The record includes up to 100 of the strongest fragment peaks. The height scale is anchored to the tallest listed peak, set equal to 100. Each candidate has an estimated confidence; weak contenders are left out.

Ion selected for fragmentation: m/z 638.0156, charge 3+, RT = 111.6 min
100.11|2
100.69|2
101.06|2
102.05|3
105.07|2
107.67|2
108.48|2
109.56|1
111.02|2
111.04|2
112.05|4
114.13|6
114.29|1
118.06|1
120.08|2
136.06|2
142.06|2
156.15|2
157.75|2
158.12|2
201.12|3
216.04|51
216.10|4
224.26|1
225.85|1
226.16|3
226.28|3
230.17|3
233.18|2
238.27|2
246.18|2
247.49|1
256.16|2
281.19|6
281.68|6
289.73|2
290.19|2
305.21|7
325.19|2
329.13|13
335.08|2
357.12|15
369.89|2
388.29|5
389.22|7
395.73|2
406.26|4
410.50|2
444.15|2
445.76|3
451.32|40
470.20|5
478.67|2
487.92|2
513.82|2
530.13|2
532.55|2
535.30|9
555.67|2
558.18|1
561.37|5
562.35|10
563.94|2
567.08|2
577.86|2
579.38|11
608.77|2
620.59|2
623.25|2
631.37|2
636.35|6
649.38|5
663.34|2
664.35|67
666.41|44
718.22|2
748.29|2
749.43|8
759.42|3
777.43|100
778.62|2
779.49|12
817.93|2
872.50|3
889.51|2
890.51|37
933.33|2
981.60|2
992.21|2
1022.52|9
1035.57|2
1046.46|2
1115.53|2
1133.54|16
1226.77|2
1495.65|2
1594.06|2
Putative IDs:
1) (tmtpro)-TEELIY(ph)LSQK(tmtpro) (confidence 99%)
Molecular formula: C71[13C]14H141N14[15N]4O28P
Theoretical neutral mass: 1911.0251 Da
Intensity explained: 79%
Backbone bonds with an ion: 9 of 9
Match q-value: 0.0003
Source protein: Rho guanine nucleotide exchange factor 5 (ARHGEF5, Q12774)
Stretches of unproven order: none
Fragment annotation: 451.32 y1, 226.16 y1^2, 579.38 y2, 290.19 y2^2, 666.41 y3, 779.49 y4, 1022.52 y5, 406.26 b1, 535.30 b2, 664.35 b3, 777.43 b4, 890.51 b5, 1133.54 b6, 561.37 y2-H2O, 562.35 y2-NH3, 281.68 y2-NH3^2, 649.38 y3-NH3, 325.19 y3-NH3^2, 759.42 b4-H2O, 872.50 b5-H2O, 1115.53 b6-H2O, 636.35 a3, 749.43 a4, 201.12 int. LS, 216.10 int. SQ, 329.13 int. IY(ph)-CO, 357.12 int. IY(ph), 444.15 int. Y(ph)LS, 470.20 int. LIY(ph), 102.05 immonium E, 216.04 immonium Y(ph), 305.21 intact tag

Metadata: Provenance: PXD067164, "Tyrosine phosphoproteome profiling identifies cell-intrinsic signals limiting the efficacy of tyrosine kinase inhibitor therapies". Organism(s): Homo sapiens. Sample details: material: cultured cancer cells; medium: RPMI-1640 with 10% FBS; extract: phosphotyrosine peptide immunoprecipitation then Fe-NTA enrichment. Proteolysis: trypsin. Run on Orbitrap Exploris 480, fragmented with HCD.